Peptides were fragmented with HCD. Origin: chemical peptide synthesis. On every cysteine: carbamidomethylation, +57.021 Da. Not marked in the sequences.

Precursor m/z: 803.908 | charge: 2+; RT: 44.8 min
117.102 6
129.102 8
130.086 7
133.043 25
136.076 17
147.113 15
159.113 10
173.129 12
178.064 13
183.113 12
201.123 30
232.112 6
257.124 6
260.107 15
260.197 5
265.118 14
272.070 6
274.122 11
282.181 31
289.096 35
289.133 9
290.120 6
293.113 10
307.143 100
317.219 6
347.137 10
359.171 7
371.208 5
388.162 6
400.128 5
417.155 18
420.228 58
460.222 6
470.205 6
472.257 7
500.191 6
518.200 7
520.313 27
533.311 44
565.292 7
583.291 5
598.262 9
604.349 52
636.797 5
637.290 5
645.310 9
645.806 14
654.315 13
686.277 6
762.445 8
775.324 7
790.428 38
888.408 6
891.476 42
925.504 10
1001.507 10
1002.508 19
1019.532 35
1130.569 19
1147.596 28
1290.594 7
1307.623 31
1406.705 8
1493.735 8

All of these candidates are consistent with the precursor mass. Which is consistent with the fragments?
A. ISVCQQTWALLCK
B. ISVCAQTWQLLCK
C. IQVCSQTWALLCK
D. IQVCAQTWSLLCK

Answer: A
Matched b and y ions stand at 15 for A, 11 for B, 9 for C and 5 for D.

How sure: confident, 99%
Ions assigned:
mz,ion
307.14,y2
420.23,y3
604.35,y5
533.31,y4
891.48,y7
790.43,y6
1019.53,y8
289.10,int. CQ
282.18,b3-H2O
1307.62,y10
201.12,b2
1147.60,y9
133.04,immonium C(cam)
1130.57,y9-NH3
1002.51,y8-NH3
417.16,int. CQQ
260.11,int. VC
147.11,y1
645.81,y10-NH3²⁺
654.32,y10²⁺
173.13,a2
183.11,b2-H2O
274.12,int. LC
347.14,int. SVC
289.13,y2-H2O
645.31,y10-H2O²⁺
129.10,y1-H2O
1493.74,y12
1406.71,y11
565.29,y9-H2O²⁺
518.20,int. CQQT
1290.59,y10-NH3
130.09,y1-NH3
359.17,int. TWA
472.26,int. TWAL
290.12,y2-NH3
388.16,int. VCQ
460.22,b4
232.11,int. VC-CO
257.12,int. QQ
371.21,int. WAL